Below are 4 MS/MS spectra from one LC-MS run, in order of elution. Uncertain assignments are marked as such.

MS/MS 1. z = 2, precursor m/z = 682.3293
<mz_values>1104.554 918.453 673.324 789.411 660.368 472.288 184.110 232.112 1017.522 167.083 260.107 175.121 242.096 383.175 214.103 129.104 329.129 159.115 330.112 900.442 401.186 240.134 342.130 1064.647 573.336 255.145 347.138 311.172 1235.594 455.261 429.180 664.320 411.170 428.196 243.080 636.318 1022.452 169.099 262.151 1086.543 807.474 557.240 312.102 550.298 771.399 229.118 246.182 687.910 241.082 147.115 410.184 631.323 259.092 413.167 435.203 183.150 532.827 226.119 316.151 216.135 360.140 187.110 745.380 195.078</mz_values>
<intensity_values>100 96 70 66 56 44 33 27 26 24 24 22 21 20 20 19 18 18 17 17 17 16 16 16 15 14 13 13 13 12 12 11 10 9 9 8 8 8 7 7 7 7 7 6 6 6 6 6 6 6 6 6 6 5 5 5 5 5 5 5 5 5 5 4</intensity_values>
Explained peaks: y1 at 175.121 | y2 at 262.151 | y4 at 472.288 | y5 at 573.336 | y6 at 660.368 | y7 at 789.411 | y8 at 918.453 | y9 at 1017.522 | y10 at 1104.554 | y11 at 1235.594 | b2 at 260.107 | b3 at 347.138 | y4-NH3 at 455.261 | y7-H2O at 771.399 | y8-H2O at 900.442 | y10-H2O at 1086.543 | b2-H2O at 242.096 | b2-NH3 at 243.080 | b3-H2O at 329.129 | b3-NH3 at 330.112 | b4-H2O at 428.196 | b4-NH3 at 429.180 | b5-H2O at 557.240 | a2 at 232.112 | p-H2O 2+ at 673.324 | SV-CO internal at 159.115 | SV-H2O internal at 169.099 | SV internal at 187.110 | VE internal at 229.118 | EE-H2O internal at 241.082 | EE internal at 259.092 | SVE internal at 316.151
Interpretation: QMSVEESTPISR - confident
Bonds covered: 10 of 11
Neutral mass: 1362.644 Da

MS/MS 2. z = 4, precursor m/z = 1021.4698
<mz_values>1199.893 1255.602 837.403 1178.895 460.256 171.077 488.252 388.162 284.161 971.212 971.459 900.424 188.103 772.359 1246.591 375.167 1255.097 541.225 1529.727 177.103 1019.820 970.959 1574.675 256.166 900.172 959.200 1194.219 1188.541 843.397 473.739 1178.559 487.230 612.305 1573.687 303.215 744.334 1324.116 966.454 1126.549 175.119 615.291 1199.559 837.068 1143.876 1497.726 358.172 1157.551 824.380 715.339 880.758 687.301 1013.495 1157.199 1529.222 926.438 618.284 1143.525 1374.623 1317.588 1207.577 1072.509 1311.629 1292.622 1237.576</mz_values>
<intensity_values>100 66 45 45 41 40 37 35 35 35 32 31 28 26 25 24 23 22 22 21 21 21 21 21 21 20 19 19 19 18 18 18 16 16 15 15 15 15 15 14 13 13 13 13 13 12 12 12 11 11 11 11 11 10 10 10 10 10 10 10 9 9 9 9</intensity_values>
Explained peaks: y1 at 175.119 | y2 at 303.215 | y7 2+ at 473.739 | y22 2+ at 1255.097 | y22 3+ at 837.068 | b3 at 388.162 | b4 at 487.230 | b5 at 615.291 | b6 at 744.334 | b9 at 1072.509 | b12 2+ at 687.301 | b14 at 1573.687 | y14-NH3 2+ at 837.403 | y22-NH3 2+ at 1246.591 | b8-H2O at 926.438 | y22 2+ M+1 at 1255.602
Interpretation: SYHVQESLQDEGAEPTGYSAELSSEGIRDDRNEEKR isolated at M+1 - leaning or SYHVQESLQDEGAEPTGYSAELSSEGIRDDRN(deam)EEKR - doubtful
Either deamidation, or the instrument picked a heavier isotope.
Neutral mass: 4081.850 Da (M+1 peak)

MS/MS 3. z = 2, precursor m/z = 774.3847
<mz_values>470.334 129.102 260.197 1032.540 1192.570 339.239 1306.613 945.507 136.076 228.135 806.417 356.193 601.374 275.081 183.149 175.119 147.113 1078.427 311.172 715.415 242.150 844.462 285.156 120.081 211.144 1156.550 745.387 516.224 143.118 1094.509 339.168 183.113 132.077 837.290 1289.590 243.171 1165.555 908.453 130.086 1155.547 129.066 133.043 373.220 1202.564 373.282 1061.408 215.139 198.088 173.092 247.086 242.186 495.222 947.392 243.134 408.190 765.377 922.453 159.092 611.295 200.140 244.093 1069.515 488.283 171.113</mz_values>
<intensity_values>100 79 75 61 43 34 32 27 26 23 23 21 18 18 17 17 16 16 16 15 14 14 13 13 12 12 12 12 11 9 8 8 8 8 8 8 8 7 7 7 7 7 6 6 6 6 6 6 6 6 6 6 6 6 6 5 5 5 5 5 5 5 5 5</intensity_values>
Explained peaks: y2 at 260.197 | y3 at 373.282 | y4 at 470.334 | y5 at 601.374 | y6 at 715.415 | y7 at 844.462 | y8 at 945.507 | y9 at 1032.540 | y10 at 1192.570 | y11 at 1306.613 | b2 at 129.066 | b3 at 242.150 | b4 at 356.193 | b5 at 516.224 | b9 at 947.392 | b10 at 1078.427 | y2-H2O at 242.186 | y2-NH3 at 243.171 | y11-NH3 at 1289.590 | b4-NH3 at 339.168 | b10-NH3 at 1061.408 | p-H2O 2+ at 765.377 | GL-CO internal at 143.118 | GL internal at 171.113 | PI-CO internal at 183.149 | LN-CO internal at 200.140 | PI internal at 211.144 | LN internal at 228.135 | EN internal at 244.093 | NC(cam)-CO internal at 247.086 | NC(cam) internal at 275.081 | GLN internal at 285.156 | PIK internal at 339.239 | imm C(cam) at 133.043
Interpretation: AGLNC(cam)STENMPIKI - confident
Bonds covered: 11 of 13
Neutral mass: 1546.755 Da

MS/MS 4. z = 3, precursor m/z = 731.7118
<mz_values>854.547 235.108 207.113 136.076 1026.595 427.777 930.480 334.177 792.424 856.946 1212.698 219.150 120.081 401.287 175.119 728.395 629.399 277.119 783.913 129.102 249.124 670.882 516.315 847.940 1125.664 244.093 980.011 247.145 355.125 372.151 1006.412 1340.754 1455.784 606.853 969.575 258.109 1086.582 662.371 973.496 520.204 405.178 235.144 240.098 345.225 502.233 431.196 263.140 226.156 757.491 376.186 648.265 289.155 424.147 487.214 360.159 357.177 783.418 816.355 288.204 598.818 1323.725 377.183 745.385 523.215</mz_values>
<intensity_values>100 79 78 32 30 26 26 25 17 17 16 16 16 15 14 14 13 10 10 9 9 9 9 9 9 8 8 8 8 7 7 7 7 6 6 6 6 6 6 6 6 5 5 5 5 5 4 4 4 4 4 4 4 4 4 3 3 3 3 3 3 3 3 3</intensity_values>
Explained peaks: y1 at 175.119 | y2 at 288.204 | y3 at 401.287 | y4 at 516.315 | y5 at 629.399 | y6 at 757.491 | y7 at 854.547 | y7 2+ at 427.777 | y8 at 969.575 | y9 at 1026.595 | y10 at 1125.664 | y11 at 1212.698 | y11 2+ at 606.853 | y12 at 1340.754 | y12 2+ at 670.882 | y13 at 1455.784 | y13 2+ at 728.395 | y12-NH3 at 1323.725 | y12-NH3 2+ at 662.371 | VF-CO internal at 219.150 | PK internal at 226.156 | DQ internal at 244.093 | VF internal at 247.145 | FE-CO internal at 249.124 | FE internal at 277.119 | VFE internal at 376.186 | imm F at 120.081 | imm Y at 136.076
Interpretation: (carb)-YVFERDQSVGDPKIDLIR - confident
Bonds covered: 13 of 17
Neutral mass: 2192.114 Da

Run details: Organism of origin: Homo sapiens. Experimental condition: clinical group: histologically normal; time: fetal; material: liver; extract: basic reversed-phase peptide fractionation; method: basic reversed-phase fractionation, LTQ Orbitrap Elite; fraction: 11. Fragmentation = HCD.